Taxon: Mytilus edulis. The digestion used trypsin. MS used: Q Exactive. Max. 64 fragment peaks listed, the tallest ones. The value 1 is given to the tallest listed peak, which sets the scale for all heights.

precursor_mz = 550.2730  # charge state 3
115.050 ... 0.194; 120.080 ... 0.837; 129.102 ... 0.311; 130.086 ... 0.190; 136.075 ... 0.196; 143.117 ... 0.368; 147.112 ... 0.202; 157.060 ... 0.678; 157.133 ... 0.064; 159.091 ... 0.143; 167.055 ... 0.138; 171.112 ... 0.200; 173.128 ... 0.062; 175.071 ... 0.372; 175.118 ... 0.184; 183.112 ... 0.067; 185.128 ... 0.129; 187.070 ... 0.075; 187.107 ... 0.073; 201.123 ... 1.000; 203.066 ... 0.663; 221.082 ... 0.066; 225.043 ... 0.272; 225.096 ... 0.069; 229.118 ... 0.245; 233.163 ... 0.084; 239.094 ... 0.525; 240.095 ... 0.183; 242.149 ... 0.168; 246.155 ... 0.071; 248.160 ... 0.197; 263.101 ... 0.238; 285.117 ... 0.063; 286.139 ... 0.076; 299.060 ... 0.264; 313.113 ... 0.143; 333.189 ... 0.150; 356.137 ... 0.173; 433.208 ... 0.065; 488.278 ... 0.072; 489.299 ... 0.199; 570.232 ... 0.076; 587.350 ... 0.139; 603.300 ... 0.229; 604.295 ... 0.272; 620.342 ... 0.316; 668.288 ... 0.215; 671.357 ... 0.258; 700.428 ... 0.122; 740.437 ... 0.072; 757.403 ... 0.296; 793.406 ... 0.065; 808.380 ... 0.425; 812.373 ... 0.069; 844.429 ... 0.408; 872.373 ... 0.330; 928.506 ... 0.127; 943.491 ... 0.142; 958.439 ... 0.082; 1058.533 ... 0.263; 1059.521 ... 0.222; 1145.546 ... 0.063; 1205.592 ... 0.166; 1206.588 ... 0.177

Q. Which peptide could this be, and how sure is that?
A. SDAGLFDVSHMLQTK
Assignment confidence: 99%

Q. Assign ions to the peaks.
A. imm. F = 120.08 | y1-H2O = 129.10 | y1-NH3 = 130.09 | y1 = 147.11 | a2 = 175.07 | b2 = 203.07 | internal-AGL = 242.15 | y2 = 248.16 | b4-H2O = 313.11 | internal-SHM = 356.14 | internal-GLFD = 433.21 | y4 = 489.30 | y10(2+) = 603.30 | y5 = 620.34 | y6 = 757.40 | y7 = 844.43 | y8 = 943.49 | y9 = 1058.53 | y10 = 1205.59 | y10+i = 1206.59

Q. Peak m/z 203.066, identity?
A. The m/z 203.066 peak is b2, meaning the first 2 residues (SD), charge 1+.

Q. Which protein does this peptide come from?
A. Aminomethyltransferase (MEDL_8693, A0A8S3QDV7), residues 72 to 86.

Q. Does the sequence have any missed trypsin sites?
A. The peptide contains none.

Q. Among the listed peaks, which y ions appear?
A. y1, y2, y4, y5, y6, y7, y8, y9 and y10.